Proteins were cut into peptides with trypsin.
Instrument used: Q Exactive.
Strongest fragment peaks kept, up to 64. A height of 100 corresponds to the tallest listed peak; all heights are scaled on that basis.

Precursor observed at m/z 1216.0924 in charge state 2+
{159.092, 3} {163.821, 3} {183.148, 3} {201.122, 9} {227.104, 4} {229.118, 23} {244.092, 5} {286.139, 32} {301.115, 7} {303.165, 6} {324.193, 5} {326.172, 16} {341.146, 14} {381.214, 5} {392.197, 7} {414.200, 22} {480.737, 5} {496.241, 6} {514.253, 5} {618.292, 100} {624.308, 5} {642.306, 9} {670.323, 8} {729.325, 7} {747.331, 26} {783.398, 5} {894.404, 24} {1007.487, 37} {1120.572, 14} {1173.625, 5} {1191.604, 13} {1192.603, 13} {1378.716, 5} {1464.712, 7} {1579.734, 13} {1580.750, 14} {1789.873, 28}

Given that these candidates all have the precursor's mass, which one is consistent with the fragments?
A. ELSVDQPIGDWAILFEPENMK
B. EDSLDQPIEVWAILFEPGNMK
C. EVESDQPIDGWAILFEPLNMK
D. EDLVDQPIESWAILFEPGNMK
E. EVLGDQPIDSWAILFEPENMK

Selected: E, EVLGDQPIDSWAILFEPENMK. Ion matches (b and y): 7 for A, 1 for B, 2 for C, 1 for D and 13 for E.

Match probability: 99%
Explained peaks: 159.09 (immonium W); 201.12 (a2); 227.10 (int. EP); 229.12 (b2); 244.09 (int. DQ); 286.14 (int. LGD); 301.12 (int. GDQ); 324.19 (b3-H2O); 326.17 (int. PID); 341.15 (int. DQP); 381.21 (b4-H2O); 392.20 (y3); 414.20 (int. LGDQ); 496.24 (b5-H2O); 514.25 (b5); 618.29 (y5); 624.31 (b6-H2O); 642.31 (b6); 729.33 (y6-H2O); 747.33 (y6); 894.40 (y7); 1007.49 (y8); 1120.57 (y9); 1191.60 (y10); 1192.60 (y10 isotope); 1464.71 (y12); 1579.73 (y13); 1580.75 (y13 isotope); 1789.87 (y15)